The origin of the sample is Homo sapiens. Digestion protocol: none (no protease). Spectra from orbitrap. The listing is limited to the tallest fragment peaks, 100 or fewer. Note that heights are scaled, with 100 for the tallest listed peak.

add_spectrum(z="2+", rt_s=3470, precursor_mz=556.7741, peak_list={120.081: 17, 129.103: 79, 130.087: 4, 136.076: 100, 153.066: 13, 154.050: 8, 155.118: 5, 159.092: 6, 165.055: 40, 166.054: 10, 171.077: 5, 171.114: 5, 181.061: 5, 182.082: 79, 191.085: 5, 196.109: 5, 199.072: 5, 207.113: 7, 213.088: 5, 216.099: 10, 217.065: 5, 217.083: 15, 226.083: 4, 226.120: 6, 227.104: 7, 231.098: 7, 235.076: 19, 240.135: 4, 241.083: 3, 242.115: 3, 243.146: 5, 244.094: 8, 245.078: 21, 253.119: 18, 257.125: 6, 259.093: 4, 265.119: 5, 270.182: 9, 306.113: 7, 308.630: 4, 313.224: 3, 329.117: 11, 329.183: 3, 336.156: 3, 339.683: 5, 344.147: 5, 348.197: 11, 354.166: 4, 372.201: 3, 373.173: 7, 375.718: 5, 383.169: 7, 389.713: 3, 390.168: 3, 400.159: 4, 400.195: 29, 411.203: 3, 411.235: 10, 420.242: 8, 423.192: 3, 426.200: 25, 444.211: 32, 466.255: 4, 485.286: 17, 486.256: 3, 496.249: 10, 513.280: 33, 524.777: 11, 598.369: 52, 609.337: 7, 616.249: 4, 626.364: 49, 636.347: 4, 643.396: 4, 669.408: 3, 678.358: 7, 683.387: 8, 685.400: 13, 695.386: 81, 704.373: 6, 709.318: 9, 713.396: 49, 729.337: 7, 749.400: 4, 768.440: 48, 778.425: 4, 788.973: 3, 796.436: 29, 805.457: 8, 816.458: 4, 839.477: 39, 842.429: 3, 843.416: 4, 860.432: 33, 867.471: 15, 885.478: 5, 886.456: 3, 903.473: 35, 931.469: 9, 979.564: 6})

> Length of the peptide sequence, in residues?
It contains 9 residues.

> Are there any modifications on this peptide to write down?
Yes, this peptide carries oxidation on M7.

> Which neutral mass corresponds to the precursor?
Multiplying (m/z − 1.00728) by 2 gives a neutral mass of 1111.534 Da.

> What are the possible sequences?
NERLISM(+15.99)AY
Confidence in the match: high

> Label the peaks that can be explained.
y1 (182.082), y2 (253.119), y3 (400.159), b2 (244.094), b3 (400.195), b4 (513.280), b5 (626.364), b6 (713.396), b7 (860.432), b8 (931.469), y3-CH4SO (336.156), y4-CH4SO (423.192), y7-CH4SO (805.457), b2-H2O (226.083), b3-NH3 (383.169), b4-NH3 (496.249), b5-NH3 (609.337), b6-H2O (695.386), b6-H2O^2 (348.197), b7-CH4SO (796.436), b7-H2O (842.429), b8-CH4SO (867.471), a2 (216.099), a3 (372.201), a4 (485.286), a5 (598.369), a6 (685.400), a8 (903.473), parent-CH4SO^2 (524.777), internal SM(+15.99)A (306.113), immonium Y (136.076)